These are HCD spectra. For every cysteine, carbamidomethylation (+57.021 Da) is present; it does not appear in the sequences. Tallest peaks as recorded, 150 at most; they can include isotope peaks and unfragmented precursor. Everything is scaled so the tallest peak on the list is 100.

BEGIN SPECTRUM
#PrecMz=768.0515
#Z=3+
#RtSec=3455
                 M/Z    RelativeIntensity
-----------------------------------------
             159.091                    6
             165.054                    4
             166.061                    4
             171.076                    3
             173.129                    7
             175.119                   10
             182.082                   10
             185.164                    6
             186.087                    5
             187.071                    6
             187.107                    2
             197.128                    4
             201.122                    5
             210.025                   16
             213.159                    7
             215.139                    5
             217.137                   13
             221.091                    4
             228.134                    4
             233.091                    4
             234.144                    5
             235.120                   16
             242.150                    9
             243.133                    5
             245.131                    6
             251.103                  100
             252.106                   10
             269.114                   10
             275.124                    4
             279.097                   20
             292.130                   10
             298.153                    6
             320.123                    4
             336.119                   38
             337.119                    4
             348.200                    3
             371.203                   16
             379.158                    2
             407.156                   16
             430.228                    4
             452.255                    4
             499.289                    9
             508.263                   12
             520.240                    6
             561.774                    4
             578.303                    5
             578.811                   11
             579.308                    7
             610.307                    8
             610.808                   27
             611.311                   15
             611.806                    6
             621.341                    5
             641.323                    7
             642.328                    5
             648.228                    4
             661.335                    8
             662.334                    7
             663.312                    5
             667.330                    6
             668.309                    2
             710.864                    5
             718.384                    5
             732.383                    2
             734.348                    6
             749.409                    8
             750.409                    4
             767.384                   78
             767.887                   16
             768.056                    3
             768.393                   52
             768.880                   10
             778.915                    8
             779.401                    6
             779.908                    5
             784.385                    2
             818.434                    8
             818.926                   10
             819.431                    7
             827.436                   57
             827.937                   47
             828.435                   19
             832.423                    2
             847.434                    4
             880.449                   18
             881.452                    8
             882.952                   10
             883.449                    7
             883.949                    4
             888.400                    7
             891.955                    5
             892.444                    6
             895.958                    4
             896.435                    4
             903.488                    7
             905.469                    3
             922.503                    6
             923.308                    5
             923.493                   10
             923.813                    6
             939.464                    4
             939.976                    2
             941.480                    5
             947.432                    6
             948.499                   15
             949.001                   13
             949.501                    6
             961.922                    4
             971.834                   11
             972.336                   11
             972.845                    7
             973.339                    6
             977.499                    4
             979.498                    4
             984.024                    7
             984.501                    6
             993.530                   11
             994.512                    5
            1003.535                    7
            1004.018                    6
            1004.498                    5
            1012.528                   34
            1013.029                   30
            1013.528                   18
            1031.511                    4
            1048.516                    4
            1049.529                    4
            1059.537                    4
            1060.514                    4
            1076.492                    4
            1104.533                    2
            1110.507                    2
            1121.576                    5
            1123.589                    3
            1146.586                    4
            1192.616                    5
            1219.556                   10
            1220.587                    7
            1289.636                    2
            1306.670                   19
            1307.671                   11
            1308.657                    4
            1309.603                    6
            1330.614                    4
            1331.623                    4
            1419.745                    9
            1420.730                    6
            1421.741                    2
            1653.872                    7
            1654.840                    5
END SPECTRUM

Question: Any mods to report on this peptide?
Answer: Negative.

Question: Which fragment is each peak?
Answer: 234.144 [y2 +SK] | 371.203 [y3 +H] | 508.263 [y4 +H] | 621.341 [y5 +L] | 749.409 [y6 +Q] | 880.449 [y7 +M] | 993.530 [y8 +I] | 1121.576 [y9 +Q] | 1192.616 [y10 +A] | 1306.670 [y11 +N] | 1419.745 [y12 +I] | 778.915 [y13 2+ +H] | 1653.872 [y14 +P] | 827.436 [y14 2+] | 891.955 [y15 2+ +E] | 948.499 [y16 2+ +L] | 984.024 [y17 2+ +A] | 1012.528 [y18 2+ +G] | 279.097 [b2 +DY] | 336.119 [b3 +G] | 407.156 [b4 +A] | 520.240 [b5 +L] | 1110.507 [b10] | 1309.603 [b12 +AQ] | 732.383 [y6-NH3] | 1289.636 [y11-NH3] | 818.434 [y14-H2O 2+] | 818.926 [y14-NH3 2+] | 882.952 [y15-H2O 2+] | 1003.535 [y18-H2O 2+] | 1004.018 [y18-NH3 2+] | 251.103 [a2] | 379.158 [a4] | 768.056 [precursor 3+] | 186.087 [int NA] | 215.139 [int LE-CO] | 217.137 [int IM-CO] | 221.091 [int YG] | 228.134 [int IN] | 235.120 [int PH] | 242.150 [int QI] | 243.133 [int LE] | 245.131 [int IM] | 275.124 [int HH] | 292.130 [int YGA] | 348.200 [int PHI] | 252.106 [a2 13C] | 337.119 [b3 13C] | 750.409 [y6 13C] | 819.431 [y14-NH3 2+ 13C] | 827.937 [y14 2+ 13C] | 828.435 [y14 2+ 13C2] | 881.452 [y7 13C] | 883.449 [y15-H2O 2+ 13C] | 883.949 [y15-H2O 2+ 13C2] | 949.001 [y16 2+ 13C] | 949.501 [y16 2+ 13C2] | 1013.029 [y18 2+ 13C] | 1013.528 [y18 2+ 13C2] | 1307.671 [y11 13C]

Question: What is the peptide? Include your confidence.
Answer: DYGALEPHINAQIMQLHHSK (0.99)

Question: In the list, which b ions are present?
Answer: b2, b3, b4, b5, b10 and b12.